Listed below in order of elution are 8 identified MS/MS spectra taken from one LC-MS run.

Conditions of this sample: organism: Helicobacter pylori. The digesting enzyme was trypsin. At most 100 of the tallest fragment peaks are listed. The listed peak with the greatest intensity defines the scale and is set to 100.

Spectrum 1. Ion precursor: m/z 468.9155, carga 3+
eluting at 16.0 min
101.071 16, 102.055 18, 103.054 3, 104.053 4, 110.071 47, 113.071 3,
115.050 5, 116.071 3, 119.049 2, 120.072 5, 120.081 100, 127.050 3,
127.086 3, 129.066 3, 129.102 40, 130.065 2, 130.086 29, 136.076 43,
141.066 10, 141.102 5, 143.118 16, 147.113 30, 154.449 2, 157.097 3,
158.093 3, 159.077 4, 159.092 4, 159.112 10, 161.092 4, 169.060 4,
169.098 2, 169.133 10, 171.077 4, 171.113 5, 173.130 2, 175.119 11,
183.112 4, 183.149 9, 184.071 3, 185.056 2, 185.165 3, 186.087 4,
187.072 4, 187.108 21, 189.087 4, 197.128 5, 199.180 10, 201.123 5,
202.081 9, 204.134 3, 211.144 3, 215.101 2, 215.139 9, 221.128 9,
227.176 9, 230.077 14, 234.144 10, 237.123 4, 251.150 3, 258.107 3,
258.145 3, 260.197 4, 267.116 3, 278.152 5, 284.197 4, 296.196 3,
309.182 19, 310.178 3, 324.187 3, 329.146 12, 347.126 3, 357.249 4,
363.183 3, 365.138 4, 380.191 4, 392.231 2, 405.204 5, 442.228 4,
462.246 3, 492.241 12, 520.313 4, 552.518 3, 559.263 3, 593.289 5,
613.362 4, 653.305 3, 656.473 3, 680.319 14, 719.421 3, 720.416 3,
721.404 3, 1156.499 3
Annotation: y1 (147.11) | y2 (234.14) | y4 (405.20) | y5 (492.24) | y6 (593.29) | y7 (680.32) | b2 (230.08) | b3 (329.15) | b4 (442.23) | y1-H2O (129.10) | y1-NH3 (130.09) | a2 (202.08)
Putative peptide: NDVLIGISTSGNSK
Confidence: 0.99
Error: -0.7 ppm | Species: Helicobacter pylori

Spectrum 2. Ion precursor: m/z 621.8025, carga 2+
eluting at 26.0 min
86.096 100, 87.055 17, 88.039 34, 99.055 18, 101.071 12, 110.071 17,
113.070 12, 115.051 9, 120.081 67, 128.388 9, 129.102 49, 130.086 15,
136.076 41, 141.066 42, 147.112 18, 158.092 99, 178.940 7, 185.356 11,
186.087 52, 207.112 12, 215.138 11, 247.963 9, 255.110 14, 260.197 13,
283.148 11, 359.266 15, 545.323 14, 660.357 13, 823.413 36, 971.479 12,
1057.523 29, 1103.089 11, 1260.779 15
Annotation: y1 (147.11) | y2 (260.20) | y3 (359.27) | y5 (545.32) | y6 (660.36) | y7 (823.41) | y9 (1057.52) | b2 (186.09) | y1-H2O (129.10) | y1-NH3 (130.09) | b3-H2O (255.11) | a1 (87.06) | a2 (158.09) | imm. L/I (86.10) | imm. D (88.04) | imm. F (120.08) | imm. Y (136.08)
Putative peptide: NASFYDGEVLK
Confidence: 0.99
Error: -1.9 ppm

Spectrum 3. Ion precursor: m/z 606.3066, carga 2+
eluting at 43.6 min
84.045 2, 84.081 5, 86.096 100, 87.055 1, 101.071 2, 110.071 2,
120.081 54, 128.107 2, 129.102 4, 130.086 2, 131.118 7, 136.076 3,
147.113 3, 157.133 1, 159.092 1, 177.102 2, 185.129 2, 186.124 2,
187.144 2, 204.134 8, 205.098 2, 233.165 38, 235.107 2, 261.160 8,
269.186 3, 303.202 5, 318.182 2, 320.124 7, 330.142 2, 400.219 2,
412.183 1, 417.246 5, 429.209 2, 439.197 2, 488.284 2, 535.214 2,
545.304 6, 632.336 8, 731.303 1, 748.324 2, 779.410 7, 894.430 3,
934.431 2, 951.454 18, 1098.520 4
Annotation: y1 (147.11) | y2 (204.13) | y3 (303.20) | y4 (417.25) | y5 (488.28) | y6 (545.30) | y7 (632.34) | y8 (779.41) | y9 (894.43) | y10 (951.45) | y11 (1098.52) | b2 (261.16) | b3 (318.18) | y1-H2O (129.10) | y1-NH3 (130.09) | y2-H2O (186.12) | y4-NH3 (400.22) | y10-NH3 (934.43) | a2 (233.17) | internal-FG-CO (177.10) | internal-FG (205.10) | internal-FS (235.11) | internal-FGD (320.12) | internal-SGAN (330.14) | imm. K-NH3 (84.08) | imm. L/I (86.10) | imm. N (87.06) | imm. F (120.08)
Putative peptide: IFGDFSGANVGK
Confidence: 0.99
Error: +0.3 ppm | Species: Helicobacter pylori

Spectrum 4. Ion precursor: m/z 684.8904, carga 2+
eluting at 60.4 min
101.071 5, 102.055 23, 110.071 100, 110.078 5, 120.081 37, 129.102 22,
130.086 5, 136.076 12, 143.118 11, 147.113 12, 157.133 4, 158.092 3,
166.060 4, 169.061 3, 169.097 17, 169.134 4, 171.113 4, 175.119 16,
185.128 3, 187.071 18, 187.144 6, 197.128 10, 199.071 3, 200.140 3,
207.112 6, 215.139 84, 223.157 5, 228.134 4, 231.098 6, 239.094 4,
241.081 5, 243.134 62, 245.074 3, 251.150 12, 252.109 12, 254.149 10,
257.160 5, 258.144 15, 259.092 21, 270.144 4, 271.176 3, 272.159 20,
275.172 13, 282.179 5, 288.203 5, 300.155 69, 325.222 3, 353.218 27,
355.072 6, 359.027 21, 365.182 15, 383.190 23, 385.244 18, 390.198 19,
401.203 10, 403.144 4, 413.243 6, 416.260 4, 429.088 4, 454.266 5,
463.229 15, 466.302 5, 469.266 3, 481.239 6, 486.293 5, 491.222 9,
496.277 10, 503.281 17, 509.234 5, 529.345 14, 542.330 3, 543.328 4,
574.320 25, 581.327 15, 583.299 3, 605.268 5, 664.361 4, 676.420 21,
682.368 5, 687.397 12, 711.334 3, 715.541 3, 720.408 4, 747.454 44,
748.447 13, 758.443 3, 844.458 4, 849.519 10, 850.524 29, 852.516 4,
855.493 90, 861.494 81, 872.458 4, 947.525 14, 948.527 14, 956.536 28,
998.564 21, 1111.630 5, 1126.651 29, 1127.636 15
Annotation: y1 (147.11) | y2 (275.17) | y3 (390.20) | y4 (503.28) | y5 (574.32) | y6 (687.40) | y7 (758.44) | y8 (855.49) | y9 (956.54) | y11 (1126.65) | b2 (243.13) | b3 (300.16) | b4 (413.24) | b7 (682.37) | y1-H2O (129.10) | y1-NH3 (130.09) | y2-H2O (257.16) | y2-NH3 (258.14) | b5-H2O (496.28) | b7-H2O (664.36) | a2 (215.14) | a3 (272.16) | a4 (385.24) | internal-TPA (270.14) | internal-PAI (282.18) | internal-PAIA (353.22) | internal-EGLT (401.20) | internal-PAIAI (466.30) | internal-PAIAID (581.33) | imm. Q (101.07) | imm. E (102.06)
Putative peptide: IEGLTPAIAIDQK
Confidence: 0.99
Error: +0.2 ppm | Species: Helicobacter pylori
Probable co-eluting peptide: EELHNAFLQLR (2+, m/z 685.36): y1 (175.12) | b2 (259.09) | y2 (288.20) | y3 (416.26) | b4 (509.23) | y4 (529.35) | y6 (747.45) | y7 (861.49) | y9 (1111.63)

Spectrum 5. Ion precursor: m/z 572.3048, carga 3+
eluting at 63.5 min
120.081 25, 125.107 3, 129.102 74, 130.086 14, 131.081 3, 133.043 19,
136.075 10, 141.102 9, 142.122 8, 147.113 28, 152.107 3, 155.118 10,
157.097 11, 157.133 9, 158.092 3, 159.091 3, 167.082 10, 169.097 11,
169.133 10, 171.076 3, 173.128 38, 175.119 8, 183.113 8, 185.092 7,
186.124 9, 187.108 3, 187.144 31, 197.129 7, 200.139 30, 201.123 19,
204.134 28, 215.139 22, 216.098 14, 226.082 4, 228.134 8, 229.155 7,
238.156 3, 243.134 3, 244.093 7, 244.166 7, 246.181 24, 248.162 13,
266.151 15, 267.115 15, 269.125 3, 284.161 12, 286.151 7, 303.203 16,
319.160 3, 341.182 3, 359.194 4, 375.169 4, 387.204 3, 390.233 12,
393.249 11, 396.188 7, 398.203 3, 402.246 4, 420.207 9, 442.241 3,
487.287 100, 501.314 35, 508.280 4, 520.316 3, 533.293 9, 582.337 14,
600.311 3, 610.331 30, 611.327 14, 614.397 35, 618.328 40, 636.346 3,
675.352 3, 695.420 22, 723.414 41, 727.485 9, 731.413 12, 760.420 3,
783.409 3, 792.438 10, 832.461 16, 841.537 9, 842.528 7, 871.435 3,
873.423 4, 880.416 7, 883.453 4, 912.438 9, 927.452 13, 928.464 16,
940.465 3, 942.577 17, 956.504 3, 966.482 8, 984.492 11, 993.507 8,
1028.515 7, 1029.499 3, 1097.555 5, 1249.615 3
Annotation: y1 (147.11) | y2 (204.13) | y3 (303.20) | y3(2+) (152.11) | y4 (390.23) | y5 (487.29) | y6 (618.33) | y7 (731.41) | y8 (832.46) | b2 (157.10) | b4 (442.24) | b6 (610.33) | b7 (723.41) | b8 (883.45) | b9 (984.49) | y1-NH3 (130.09) | y2-H2O (186.12) | y2-NH3 (187.11) | y6-H2O (600.31) | b9-H2O (966.48) | a2 (129.10) | a6 (582.34) | a7 (695.42) | a9 (956.50) | internal-PSV-H2O (266.15) | internal-PSV (284.16) | internal-PSVG (341.18) | internal-IC[Carbamidomethyl]T (375.17) | imm. C(cam) (133.04)
Putative peptide: GVERPAIC[Carbamidomethyl]TLMPSVGK
Confidence: 0.99
Error: +1.1 ppm | Species: Helicobacter pylori
Probable co-eluting peptide: SLTNLIVVQR (2+, m/z 571.85): y1 (175.12) | b2 (201.12) | y3 (402.25) | y4 (501.31) | y5 (614.40) | y6 (727.49) | y8 (942.58)

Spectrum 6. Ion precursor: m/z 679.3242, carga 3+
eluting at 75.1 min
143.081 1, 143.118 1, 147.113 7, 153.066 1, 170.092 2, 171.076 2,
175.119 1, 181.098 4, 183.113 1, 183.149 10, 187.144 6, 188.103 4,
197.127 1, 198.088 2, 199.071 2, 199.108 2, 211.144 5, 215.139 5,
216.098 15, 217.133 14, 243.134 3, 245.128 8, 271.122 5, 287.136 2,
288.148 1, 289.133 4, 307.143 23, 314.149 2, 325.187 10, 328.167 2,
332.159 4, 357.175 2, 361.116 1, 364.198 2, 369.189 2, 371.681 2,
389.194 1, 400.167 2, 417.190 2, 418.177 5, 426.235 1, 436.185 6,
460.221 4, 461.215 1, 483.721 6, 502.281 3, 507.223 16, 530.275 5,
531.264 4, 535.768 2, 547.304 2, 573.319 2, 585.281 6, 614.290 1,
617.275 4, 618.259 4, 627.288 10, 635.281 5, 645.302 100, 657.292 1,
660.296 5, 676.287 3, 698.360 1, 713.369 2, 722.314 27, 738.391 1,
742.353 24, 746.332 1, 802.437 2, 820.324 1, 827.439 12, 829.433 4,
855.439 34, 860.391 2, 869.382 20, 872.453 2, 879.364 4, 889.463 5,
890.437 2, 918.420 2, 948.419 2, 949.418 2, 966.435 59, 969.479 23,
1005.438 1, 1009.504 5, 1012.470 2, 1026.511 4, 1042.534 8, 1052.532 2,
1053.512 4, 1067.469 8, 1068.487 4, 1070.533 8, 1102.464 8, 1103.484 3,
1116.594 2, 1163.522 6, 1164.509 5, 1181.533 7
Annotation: y1 (147.11) | y2 (307.14) | y3 (436.19) | y4 (507.22) | y5 (635.28) | y6 (722.31) | y7 (869.38) | y8 (966.44) | y8(2+) (483.72) | y10 (1181.53) | b2 (288.15) | b3 (417.19) | b4 (530.28) | b5 (645.30) | b6 (742.35) | b6(2+) (371.68) | b7 (855.44) | b8 (969.48) | b9 (1070.53) | b9(2+) (535.77) | y2-H2O (289.13) | y3-H2O (418.18) | y5-H2O (617.28) | y5-NH3 (618.26) | y8-H2O (948.42) | y10-H2O (1163.52) | y10-NH3 (1164.51) | b2-NH3 (271.12) | b3-NH3 (400.17) | b5-H2O (627.29) | b5-H2O(2+) (314.15) | b9-NH3 (1053.51) | a3 (389.19) | a4 (502.28) | a7 (827.44) | a9 (1042.53) | internal-TP-H2O (181.10) | internal-PL-CO (183.15) | internal-NT-CO (188.10) | internal-NT-H2O (198.09) | internal-TP (199.11) | internal-PL (211.14) | internal-EL-CO (215.14) | internal-NT (216.10) | internal-PF-CO (217.13) | internal-EL (243.13) | internal-PF (245.13) | internal-SQA (287.14) | internal-PLN (325.19) | internal-PFS (332.16) | internal-AEC[Carbamidomethyl] (361.12) | internal-PLNT (426.24) | internal-NTPF (460.22) | internal-PFSQAE (660.30) | y8-H2O+i (949.42)
Putative peptide: MRELDPLNTPFSQAEC[Carbamidomethyl]K
Confidence: 0.99
Error: +0.2 ppm

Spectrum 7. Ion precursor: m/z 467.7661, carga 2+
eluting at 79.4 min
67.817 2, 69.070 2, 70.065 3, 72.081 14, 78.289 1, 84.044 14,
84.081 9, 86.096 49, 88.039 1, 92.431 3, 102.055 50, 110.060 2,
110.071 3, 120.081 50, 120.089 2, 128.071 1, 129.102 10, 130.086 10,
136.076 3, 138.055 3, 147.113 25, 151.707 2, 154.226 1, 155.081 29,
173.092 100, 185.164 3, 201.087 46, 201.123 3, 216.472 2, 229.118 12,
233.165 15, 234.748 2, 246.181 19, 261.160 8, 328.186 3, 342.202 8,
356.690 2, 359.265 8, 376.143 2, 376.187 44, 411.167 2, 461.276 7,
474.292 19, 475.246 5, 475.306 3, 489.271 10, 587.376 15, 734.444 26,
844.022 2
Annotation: y1 (147.11) | y2 (246.18) | y3 (359.27) | y4 (474.29) | y5 (587.38) | y6 (734.44) | b2 (201.09) | y1-H2O (129.10) | y1-NH3 (130.09) | a2 (173.09) | internal-ID-CO (201.12) | internal-ID (229.12) | internal-FI-CO (233.17) | internal-FI (261.16) | internal-DLV (328.19) | internal-IDL (342.20) | internal-FID (376.19) | internal-FIDL (489.27) | imm. V (72.08) | imm. E-H2O (84.04) | imm. K-NH3 (84.08) | imm. L/I (86.10) | imm. D (88.04) | imm. E (102.06) | imm. F (120.08)
Putative peptide: AEFIDLVK
Confidence: 0.99
Error: +0.5 ppm | Species: Helicobacter pylori

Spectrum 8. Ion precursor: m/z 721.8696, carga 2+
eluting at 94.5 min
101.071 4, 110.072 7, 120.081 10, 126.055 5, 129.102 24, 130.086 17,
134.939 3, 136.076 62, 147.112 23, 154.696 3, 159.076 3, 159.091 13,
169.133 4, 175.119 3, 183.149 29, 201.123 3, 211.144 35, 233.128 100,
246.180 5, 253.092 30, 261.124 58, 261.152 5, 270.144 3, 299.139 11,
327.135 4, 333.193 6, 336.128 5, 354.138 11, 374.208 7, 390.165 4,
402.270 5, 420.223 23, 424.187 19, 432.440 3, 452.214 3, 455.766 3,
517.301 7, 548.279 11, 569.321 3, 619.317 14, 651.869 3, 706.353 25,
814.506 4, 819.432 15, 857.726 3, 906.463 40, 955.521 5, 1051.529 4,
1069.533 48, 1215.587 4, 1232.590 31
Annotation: y1 (147.11) | y2 (333.19) | y3 (420.22) | y4 (548.28) | y5 (619.32) | y6 (706.35) | y7 (819.43) | y8 (906.46) | y9 (1069.53) | y10 (1232.59) | b2 (211.14) | b3 (374.21) | y1-H2O (129.10) | y1-NH3 (130.09) | y9-H2O (1051.53) | y10-NH3 (1215.59) | a2 (183.15) | internal-SA (159.08) | internal-SL (201.12) | internal-PY-CO (233.13) | internal-PY (261.12) | internal-YY-CO (299.14) | internal-YY (327.14) | internal-PYY (424.19) | imm. Q (101.07) | imm. Y (136.08) | imm. W (159.09)
Putative peptide: IPYYSLSAQSWK
Confidence: 0.99
Error: +0.3 ppm